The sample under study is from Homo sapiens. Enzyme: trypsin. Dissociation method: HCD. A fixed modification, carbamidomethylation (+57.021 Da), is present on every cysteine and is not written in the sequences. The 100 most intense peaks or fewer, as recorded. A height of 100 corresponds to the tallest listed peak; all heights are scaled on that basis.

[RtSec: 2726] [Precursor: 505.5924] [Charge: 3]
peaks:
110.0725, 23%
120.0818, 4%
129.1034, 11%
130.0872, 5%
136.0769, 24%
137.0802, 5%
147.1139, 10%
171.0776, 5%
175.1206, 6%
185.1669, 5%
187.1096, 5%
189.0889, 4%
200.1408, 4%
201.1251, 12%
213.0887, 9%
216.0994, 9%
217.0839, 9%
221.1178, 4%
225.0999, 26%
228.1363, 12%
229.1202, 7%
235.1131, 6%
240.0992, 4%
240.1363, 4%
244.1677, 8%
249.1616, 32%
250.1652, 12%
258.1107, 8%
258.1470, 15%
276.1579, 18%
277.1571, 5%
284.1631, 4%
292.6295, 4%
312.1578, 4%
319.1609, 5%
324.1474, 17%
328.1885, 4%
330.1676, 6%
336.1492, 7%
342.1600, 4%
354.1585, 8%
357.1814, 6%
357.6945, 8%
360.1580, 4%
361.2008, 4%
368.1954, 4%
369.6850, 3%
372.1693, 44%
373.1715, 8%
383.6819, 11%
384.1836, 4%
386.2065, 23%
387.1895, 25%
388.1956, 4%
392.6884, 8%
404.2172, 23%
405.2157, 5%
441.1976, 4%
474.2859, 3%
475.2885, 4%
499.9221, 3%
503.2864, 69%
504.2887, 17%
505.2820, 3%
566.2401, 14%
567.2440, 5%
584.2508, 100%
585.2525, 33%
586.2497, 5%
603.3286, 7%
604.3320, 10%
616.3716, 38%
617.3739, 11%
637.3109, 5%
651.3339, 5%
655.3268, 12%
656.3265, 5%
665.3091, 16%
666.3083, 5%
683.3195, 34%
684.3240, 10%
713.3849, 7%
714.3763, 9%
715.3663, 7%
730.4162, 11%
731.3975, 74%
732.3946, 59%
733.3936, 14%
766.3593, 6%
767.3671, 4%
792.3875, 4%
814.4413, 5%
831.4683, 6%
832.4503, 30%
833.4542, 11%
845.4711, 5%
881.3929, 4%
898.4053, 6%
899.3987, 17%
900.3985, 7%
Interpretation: HSFPDVTN(+0.98)IVQEK
Match confidence: 99%
Modifications: deamidation on N8
Error: +9.3 ppm
Bond coverage: 11 of 12
Protein's organism: Homo sapiens
Residues whose order the peaks leave open: H1-S2
Interpreted peaks: 110.0725 immonium H, 120.0818 immonium F, 129.1034 y1-H2O, 130.0872 y1-NH3, 147.1139 y1, 189.0889 internal TN(+0.98)-CO, 200.1408 internal VQ-CO, 201.1251 internal VT, 213.0887 internal PD, 217.0839 internal TN(+0.98), 225.0999 b2, 228.1363 internal VQ, 229.1202 internal N(+0.98)I, 235.1131 b4^2, 240.0992 internal QE-H2O, 258.1107 internal QE, 258.1470 y2-H2O, 276.1579 y2, 292.6295 b5^2, 312.1578 internal PDV, 328.1885 internal N(+0.98)IV, 330.1676 internal TN(+0.98)I, 342.1600 b6^2, 354.1585 b3-H2O, 357.1814 internal VQE, 360.1580 internal FPD, 372.1693 b3, 373.1715 b3 isotope, 383.6819 b7-H2O^2, 384.1836 b7-H2O^2 isotope, 386.2065 y3-H2O, 387.1895 y3-NH3, 388.1956 y3-NH3 isotope, 392.6884 b7^2, 404.2172 y3, 441.1976 b8-H2O^2, 503.2864 y4, 504.2887 y4 isotope, 566.2401 b5-H2O, 567.2440 b5-H2O isotope, 584.2508 b5, 585.2525 b5 isotope, 616.3716 y5, 617.3739 y5 isotope, 655.3268 a6, 656.3265 a6 isotope, 665.3091 b6-H2O, 666.3083 b6-H2O isotope, 683.3195 b6, 684.3240 b6 isotope, 713.3849 y6-H2O, 714.3763 y6-NH3, 731.3975 y6, 732.3946 y6 isotope, 733.3936 y6 2nd isotope, 766.3593 b7-H2O, 767.3671 b7-H2O isotope, 814.4413 y7-H2O, 832.4503 y7, 833.4542 y7 isotope, 881.3929 b8-H2O, 899.3987 b8, 900.3985 b8 isotope